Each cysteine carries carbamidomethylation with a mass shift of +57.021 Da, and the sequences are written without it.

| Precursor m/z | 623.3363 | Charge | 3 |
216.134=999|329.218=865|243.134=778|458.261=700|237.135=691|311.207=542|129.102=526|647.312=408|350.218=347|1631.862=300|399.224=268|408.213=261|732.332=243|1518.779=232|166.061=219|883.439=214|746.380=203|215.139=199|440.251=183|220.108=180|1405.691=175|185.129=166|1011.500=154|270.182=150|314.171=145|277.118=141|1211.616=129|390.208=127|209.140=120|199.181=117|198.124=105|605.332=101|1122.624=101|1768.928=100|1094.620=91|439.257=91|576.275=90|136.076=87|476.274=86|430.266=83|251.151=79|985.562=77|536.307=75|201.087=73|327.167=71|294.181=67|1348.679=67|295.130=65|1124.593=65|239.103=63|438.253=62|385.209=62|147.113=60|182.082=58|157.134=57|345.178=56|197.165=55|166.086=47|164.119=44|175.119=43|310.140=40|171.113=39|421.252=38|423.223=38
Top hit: VHLIGHSLGAHVAGEAGSR
Confidence: 99%
PTMs: none
Chemical formula: C80H130N28O24
Share of listed intensity explained: 31%
Bonds covered: 14 of 18
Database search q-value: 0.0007
Marked peaks: 175.119 is y1, 209.140 is a2, 237.135 is b2, 350.218 is b3, 390.208 is y4, 576.275 is y6, 647.312 is y7, 746.380 is y8, 883.439 is y9, 985.562 is b10, 1011.500 is y11, 1094.620 is a11, 1122.624 is b11, 1124.593 is y12, 1211.616 is y13, 1348.679 is y14, 1405.691 is y15, 1518.779 is y16, 1631.862 is y17, 1768.928 is y18

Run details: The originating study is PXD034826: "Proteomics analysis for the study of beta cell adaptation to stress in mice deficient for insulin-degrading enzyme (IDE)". Sample species: Mus musculus. Recorded for this sample: strain: NOD; material: pancreatic islets. Protease for the digest: trypsin. Note that the instrument was timsTOF. Fragment m/z values are singly charged equivalents where a charge could be assigned, and as recorded otherwise.